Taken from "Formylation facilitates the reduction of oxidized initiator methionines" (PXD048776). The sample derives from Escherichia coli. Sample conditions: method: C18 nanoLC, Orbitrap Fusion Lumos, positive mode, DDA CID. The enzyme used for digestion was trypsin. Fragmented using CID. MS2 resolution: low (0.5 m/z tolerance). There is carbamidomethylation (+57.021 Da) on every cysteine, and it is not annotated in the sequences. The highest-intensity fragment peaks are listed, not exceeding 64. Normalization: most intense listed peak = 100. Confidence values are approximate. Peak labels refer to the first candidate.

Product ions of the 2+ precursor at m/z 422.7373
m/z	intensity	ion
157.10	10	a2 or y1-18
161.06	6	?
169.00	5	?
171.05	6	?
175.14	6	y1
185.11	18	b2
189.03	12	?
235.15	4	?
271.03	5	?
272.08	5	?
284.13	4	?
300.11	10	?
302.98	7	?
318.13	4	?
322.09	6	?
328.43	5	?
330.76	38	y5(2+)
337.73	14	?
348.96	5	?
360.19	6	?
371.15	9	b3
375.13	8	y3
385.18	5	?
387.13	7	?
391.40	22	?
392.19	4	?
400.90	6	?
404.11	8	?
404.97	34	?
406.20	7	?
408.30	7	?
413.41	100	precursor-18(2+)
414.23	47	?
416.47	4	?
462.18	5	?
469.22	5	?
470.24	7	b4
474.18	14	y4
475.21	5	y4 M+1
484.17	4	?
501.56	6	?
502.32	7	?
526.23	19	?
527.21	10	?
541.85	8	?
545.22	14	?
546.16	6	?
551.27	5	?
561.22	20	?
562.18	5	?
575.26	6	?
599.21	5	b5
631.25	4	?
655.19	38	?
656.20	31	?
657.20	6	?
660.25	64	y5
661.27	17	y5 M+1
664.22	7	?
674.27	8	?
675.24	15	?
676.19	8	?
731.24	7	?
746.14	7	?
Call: AIWVEAR [near certain, 98%]
Molecular formula: C39H61N11O10; Calculated monoisotopic mass: 843.4603 Da; Error: -0.3 ppm; Species: Escherichia coli; Observed mass: 843.460 Da